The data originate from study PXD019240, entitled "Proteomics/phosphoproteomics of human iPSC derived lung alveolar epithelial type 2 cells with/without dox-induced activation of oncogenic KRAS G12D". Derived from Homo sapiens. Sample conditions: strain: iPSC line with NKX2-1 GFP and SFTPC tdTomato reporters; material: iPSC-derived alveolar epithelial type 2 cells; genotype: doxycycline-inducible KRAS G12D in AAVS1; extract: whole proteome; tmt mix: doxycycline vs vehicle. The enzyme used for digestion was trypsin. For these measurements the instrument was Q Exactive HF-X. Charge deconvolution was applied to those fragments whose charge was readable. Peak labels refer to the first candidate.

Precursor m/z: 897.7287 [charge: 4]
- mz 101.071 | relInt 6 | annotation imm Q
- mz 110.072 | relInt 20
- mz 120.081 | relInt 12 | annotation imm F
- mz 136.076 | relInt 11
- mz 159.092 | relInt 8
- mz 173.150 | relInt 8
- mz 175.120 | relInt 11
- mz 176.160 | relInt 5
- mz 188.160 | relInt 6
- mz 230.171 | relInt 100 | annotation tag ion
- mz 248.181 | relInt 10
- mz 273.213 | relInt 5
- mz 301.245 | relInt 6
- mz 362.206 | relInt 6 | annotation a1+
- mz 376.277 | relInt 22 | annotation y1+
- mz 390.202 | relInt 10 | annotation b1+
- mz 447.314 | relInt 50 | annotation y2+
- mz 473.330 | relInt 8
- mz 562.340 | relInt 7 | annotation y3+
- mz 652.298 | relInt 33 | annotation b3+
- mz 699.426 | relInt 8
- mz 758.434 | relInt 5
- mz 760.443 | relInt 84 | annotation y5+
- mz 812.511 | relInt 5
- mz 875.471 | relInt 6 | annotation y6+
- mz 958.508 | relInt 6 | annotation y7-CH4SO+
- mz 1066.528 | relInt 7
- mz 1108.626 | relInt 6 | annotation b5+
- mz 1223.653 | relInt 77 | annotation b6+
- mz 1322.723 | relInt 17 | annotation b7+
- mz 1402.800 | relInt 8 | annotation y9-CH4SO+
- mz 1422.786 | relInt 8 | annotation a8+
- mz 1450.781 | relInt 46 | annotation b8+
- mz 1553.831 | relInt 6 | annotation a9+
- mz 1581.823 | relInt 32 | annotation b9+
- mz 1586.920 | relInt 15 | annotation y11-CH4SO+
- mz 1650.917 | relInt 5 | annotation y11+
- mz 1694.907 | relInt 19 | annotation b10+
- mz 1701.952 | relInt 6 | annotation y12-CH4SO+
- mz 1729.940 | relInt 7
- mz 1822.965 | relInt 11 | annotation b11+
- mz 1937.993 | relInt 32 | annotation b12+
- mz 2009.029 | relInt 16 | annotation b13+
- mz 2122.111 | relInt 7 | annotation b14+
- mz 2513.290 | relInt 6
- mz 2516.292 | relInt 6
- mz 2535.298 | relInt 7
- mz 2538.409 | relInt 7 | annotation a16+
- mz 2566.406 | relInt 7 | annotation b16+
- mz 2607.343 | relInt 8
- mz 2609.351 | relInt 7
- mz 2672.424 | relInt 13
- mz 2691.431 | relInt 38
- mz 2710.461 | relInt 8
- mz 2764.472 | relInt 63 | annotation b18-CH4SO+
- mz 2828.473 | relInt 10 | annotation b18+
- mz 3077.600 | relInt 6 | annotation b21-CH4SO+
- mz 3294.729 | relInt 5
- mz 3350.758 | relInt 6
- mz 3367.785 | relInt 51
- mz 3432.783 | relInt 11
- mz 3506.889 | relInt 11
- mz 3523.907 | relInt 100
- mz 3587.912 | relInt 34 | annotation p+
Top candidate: (tmt)-C(cam)FDVK(tmt)DVQMLQDAISK(tmt)M(ox)DPTDAK(tmt) 99%
Chemical formula: C144[13C]16H263N33[15N]4O48S3
Monoisotopic mass: 3586.8857 Da
Matched intensity: 66%
Bonds covered: 18 of 22
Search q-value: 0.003
From protein: Hsp90 co-chaperone Cdc37 (CDC37, Q16543)
Precursor neutral mass: 3586.886 Da
Order not shown by the fragments: F2-D3, V4-K5, S15-K16, P19-T20